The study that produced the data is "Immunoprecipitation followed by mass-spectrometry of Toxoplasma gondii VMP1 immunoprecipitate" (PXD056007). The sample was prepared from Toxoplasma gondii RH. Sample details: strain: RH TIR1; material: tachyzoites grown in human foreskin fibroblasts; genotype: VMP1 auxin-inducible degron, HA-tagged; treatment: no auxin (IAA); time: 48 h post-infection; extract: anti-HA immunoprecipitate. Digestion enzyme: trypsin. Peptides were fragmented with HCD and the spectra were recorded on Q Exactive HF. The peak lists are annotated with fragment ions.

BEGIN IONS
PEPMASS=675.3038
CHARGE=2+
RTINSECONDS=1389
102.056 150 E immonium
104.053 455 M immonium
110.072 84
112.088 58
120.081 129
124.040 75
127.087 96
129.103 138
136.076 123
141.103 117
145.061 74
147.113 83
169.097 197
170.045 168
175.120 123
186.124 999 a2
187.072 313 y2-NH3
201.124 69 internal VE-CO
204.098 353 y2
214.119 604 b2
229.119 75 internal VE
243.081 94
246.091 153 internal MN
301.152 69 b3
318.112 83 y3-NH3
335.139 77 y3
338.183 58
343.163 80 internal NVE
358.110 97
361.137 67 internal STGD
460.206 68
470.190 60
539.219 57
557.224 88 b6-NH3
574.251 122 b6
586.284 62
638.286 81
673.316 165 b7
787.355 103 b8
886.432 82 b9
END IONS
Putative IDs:
1. NVSTGDVNVEMNA - 0.99
Modifications: none; Share of listed intensity explained: 67%; Bonds covered: 8 of 12; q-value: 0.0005; Source protein: Keratin, type I cytoskeletal 10 (KRT10, P13645); Residues: 296-308; Neutral mass: 1348.593 Da; Cleavage: one end was not made by the enzyme; Stretches of unproven order: N1-V2, T4-D6, N12-A13